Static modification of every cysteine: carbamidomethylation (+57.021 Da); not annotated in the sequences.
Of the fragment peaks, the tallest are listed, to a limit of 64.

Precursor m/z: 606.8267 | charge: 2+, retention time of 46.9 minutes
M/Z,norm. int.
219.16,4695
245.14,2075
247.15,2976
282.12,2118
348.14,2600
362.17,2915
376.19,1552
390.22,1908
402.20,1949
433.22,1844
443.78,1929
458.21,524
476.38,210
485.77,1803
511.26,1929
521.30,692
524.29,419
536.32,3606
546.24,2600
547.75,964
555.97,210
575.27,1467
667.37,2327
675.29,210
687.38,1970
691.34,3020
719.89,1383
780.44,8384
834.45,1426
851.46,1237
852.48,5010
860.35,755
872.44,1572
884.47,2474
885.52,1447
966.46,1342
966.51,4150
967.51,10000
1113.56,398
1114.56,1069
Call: VFDAIMNFKK
Estimated confidence: 99%
PTMs: none | Molecular formula: C57H89N13O14S | Matched intensity: 29% | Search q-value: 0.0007 | Residues whose order the peaks leave open: N7-K10
Peak assignments: b2 = 247.15, b3 = 362.17, y4 = 536.32, y5 = 667.37, y6 = 780.44, y7-NH3 = 834.45, y8 = 966.51, y9 = 1113.56

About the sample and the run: The proteins had been digested by trypsin. The measurements were made on Q Exactive.